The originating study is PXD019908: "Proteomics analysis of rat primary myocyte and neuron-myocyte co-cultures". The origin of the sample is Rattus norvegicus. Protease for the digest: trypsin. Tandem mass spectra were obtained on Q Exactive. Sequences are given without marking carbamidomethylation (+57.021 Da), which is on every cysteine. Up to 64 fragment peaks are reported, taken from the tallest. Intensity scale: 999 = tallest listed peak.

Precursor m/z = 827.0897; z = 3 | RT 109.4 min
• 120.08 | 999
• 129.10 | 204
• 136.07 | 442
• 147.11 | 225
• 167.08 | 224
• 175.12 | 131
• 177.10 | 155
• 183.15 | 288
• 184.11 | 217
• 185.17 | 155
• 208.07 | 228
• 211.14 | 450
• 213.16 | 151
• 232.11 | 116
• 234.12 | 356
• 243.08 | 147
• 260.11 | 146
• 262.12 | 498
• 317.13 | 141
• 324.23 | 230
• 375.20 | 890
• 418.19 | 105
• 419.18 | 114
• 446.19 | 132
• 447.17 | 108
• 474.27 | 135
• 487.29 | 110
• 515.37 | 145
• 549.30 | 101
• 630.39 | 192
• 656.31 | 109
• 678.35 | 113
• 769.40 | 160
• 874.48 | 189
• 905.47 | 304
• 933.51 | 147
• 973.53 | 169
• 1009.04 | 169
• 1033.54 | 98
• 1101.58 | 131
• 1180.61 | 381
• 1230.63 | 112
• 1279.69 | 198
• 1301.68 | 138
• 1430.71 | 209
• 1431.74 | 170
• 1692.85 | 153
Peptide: QMGFPLIYVEAEQVEDDRVLK
Assignment confidence: 99%
Alternatives: -
Elemental formula: C111H175N27O35S
Calculated mass: 2478.2465 Da
Mass error: +0.3 ppm
Explained intensity: 45%
Backbone bonds with an ion: 12 of 20
From protein: Aminopeptidase (Npepps, F1M9V7)
Position in protein: 501-521
Protein's organism: Rattus norvegicus
Fragment matches: 120.08 Imm-F; 129.10 y1-H2O; 136.07 Imm-Y; 147.11 y1; 232.11 a2; 243.08 b2-NH3; 260.11 b2; 317.13 b3; 324.23 int. PLI; 446.19 b4-H2O; 447.17 b4-NH3; 487.29 int. PLIY; 515.37 y4; 630.39 y5; 656.31 b6-H2O; 769.40 b7-H2O; 874.48 y7; 973.53 y8; 1101.58 y9; 1230.63 y10; 1301.68 y11; 1430.71 y12; 1692.85 y14